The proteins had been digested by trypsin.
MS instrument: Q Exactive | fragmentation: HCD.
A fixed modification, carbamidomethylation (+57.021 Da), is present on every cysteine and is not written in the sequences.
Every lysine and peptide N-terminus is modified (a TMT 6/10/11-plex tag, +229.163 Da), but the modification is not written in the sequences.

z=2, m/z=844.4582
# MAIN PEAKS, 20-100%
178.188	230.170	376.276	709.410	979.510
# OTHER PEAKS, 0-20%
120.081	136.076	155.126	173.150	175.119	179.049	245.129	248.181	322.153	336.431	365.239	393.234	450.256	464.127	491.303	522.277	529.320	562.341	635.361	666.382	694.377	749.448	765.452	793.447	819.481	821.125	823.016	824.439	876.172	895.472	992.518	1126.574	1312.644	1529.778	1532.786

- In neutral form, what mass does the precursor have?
  That works out to 1686.902 Da: (m/z − 1.00728) × 2.

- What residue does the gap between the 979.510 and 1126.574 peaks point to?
  It works out to 147.064, which fits phenylalanine (F) (residue mass 147.068).

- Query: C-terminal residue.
  The residue is lysine (K).

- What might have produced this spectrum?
  YGPFVADFADK
Estimated confidence: 99%

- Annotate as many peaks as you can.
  {"230.170": "whole tag", "376.276": "y1", "979.510": "b7", "709.410": "y4", "765.452": "a5", "666.382": "a4", "450.256": "b2", "393.234": "b1", "365.239": "a1", "694.377": "b4", "895.472": "y6", "793.447": "b5", "562.341": "y3", "1312.644": "b10", "824.439": "y5", "1126.574": "b8", "136.076": "immonium Y", "491.303": "y2", "120.081": "immonium F"}

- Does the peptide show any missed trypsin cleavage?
  Missed sites: 0.

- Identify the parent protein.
  ATP synthase peripheral stalk subunit b, mitochondrial (ATP5PB, P24539), residues 116 to 126.

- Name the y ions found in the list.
  y1, y2, y3, y4, y5 and y6.

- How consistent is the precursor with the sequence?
  Error -0.3 ppm vs. calculated m/z 844.4584.